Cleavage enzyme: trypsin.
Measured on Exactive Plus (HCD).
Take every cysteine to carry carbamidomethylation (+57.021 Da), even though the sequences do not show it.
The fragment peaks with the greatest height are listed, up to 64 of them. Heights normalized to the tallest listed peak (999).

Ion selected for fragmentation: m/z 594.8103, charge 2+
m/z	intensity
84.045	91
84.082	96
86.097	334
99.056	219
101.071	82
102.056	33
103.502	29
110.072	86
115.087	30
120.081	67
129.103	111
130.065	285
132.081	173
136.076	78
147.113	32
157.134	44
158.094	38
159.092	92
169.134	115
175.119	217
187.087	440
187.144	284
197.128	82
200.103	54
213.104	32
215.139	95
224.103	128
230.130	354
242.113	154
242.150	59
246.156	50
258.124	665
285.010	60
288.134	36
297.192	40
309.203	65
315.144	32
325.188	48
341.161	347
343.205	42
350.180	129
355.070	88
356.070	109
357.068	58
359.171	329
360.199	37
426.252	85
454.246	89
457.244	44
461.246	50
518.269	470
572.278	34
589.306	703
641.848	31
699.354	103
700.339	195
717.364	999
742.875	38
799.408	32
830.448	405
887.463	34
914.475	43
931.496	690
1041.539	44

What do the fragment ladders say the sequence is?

The precursor sits at m/z 594.8103 with charge 2+, so the neutral mass is 1187.606 Da.

y series (read from the C-terminus; start 19.018, water plus a proton):
y1 175.119: +156.101 = R
y2 246.156: +71.037 = A
y3 360.199: +114.043 = N
y4 461.246: +101.047 = T
y5 518.269: +57.023 = G
y6 589.306: +71.037 = A
y7 717.364: +128.058 = Q
y8 830.448: +113.084 = L/I
y9 931.496: +101.048 = T
The last y ion falls 257.12 short of MH+, which corresponds to a gap that could be A + W, or E + Q

b series, N-terminal end first, starting from the mass of a proton (1.007):
b2 258.124: +257.117 = a gap that could be A + W, or E + Q
b3 359.171: +101.047 = T

So far the sequence reads <257.117>TLQAGTNAR, with masses in place of the unread parts. L stands for leucine or isoleucine, which have the same mass.

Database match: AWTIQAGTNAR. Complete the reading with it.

- AW: calculated 257.116, observed 257.117
Calculated mass 1187.605 Da; observed 1187.606 Da.

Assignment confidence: 99%
Labelled peaks: 84.05: Imm-Q-NH3; 86.10: Imm-L/I; 101.07: Imm-Q; 158.09: y1-NH3; 159.09: Imm-W; 175.12: y1; 187.14: internal TI-CO; 197.13: internal TI-H2O; 200.10: internal QA; 215.14: internal TI; 230.13: a2; 242.15: internal IQ; 246.16: y2; 258.12: b2; 288.13: internal WT; 341.16: b3-H2O; 350.18: y7-H2O++; 359.17: b3; 360.20: y3; 454.25: b4-H2O; 457.24: y9-H2O++; 461.25: y4; 518.27: y5; 572.28: y6-NH3; 589.31: y6; 699.35: y7-H2O; 700.34: y7-NH3; 717.36: y7; 830.45: y8; 914.48: y9-NH3; 931.50: y9